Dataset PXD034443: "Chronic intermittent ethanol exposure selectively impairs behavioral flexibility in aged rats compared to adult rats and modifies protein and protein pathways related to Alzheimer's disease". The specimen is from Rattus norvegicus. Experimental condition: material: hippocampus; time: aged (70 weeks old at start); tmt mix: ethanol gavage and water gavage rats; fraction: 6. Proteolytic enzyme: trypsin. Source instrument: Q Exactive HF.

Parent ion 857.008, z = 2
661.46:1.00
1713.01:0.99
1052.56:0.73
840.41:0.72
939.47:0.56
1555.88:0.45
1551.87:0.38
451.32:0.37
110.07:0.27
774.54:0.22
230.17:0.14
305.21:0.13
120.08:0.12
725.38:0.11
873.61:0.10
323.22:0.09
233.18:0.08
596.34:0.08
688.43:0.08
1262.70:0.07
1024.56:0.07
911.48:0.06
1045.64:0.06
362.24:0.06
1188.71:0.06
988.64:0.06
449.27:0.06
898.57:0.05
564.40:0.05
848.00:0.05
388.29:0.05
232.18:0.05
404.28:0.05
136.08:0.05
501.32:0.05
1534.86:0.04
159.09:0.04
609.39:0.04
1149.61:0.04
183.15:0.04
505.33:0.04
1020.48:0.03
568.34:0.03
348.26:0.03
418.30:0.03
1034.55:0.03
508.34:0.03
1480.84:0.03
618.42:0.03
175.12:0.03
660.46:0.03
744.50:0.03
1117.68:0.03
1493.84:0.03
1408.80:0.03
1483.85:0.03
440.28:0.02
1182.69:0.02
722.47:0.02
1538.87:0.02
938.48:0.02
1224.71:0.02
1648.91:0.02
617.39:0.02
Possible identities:
1. [+304.2071]-GSFEDVLPLK[+304.2071], 0.99
Modifications: a TMTpro tag on the N-terminus and a TMTpro tag on K10
Monoisotopic mass: 1712.0006 Da
Cleavages seen: 9 of 9
From protein: Ras-related and estrogen-regulated growth inhibitor (Rerg, A6IMK1)
Observed mass: 1712.001 Da
Annotation: 120.08: imm(F), 305.21: cleaved tag, 362.24: b(1), 449.27: b(2), 451.32: y(1), 564.40: y(2), 568.34: a(3), 596.34: b(3), 661.46: y(3), 725.38: b(4), 774.54: y(4), 840.41: b(5), 848.00: parent-18(2+), 873.61: y(5), 911.48: a(6), 939.47: b(6), 988.64: y(6), 1024.56: a(7), 1034.55: b(7)-18, 1052.56: b(7), 1117.68: y(7), 1149.61: b(8), 1262.70: b(9), 1713.01: parent